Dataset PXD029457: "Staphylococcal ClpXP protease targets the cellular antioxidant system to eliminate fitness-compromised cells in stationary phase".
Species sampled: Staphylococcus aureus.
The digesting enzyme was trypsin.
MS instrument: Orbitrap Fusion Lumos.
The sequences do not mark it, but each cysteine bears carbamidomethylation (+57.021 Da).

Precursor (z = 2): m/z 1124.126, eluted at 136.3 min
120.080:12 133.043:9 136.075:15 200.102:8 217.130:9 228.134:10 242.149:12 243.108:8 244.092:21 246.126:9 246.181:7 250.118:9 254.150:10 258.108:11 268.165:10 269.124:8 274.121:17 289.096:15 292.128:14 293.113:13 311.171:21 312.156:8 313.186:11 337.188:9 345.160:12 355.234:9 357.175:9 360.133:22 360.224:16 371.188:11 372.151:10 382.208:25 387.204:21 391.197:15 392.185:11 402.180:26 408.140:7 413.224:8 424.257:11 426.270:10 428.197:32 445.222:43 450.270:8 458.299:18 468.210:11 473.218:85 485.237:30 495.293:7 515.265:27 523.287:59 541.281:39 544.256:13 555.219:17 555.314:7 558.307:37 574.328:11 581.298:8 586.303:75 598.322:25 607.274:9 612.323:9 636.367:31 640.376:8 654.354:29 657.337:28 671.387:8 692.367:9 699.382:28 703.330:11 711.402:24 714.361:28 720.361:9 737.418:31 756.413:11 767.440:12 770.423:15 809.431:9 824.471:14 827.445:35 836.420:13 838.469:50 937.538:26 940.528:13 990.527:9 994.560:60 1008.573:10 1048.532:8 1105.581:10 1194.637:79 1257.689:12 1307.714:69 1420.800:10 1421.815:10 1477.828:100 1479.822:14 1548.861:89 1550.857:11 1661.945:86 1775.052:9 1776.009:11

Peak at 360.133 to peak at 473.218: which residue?
Delta = 113.085; match: leucine or isoleucine (L/I) (residue mass 113.084).

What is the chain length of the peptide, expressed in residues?
22 amino acid residues.

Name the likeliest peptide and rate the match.
AGACLIIAGLIAEGVTTIYNVK, probability 0.99

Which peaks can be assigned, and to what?
133.043 (C(cam) immonium), 136.075 (Y immonium), 200.102 (b3), 242.149 (IAG internal), 246.126 (CL-CO internal), 246.181 (y2), 258.108 (AEG internal), 274.121 (CL internal), 289.096 (GAC internal), 345.160 (ACL internal), 355.234 (IIAG internal), 357.175 (AEGV internal), 360.133 (b4), 360.224 (y3), 387.204 (CLI internal), 391.197 (IYN internal), 402.180 (GACL internal), 445.222 (a5), 473.218 (b5), 523.287 (y4), 558.307 (a6), 586.303 (b6), 636.367 (y5), 671.387 (a7), 699.382 (b7), 737.418 (y6), 770.423 (b8), 809.431 (b9-H2O), 827.445 (b9), 838.469 (y7), 937.538 (y8), 940.528 (b10), 994.560 (y9), 1105.581 (y10-H2O), 1194.637 (y11), 1307.714 (y12), 1420.800 (y13), 1421.815 (y13 isotope), 1477.828 (y14), 1548.861 (y15), 1661.945 (y16), 1775.052 (y17)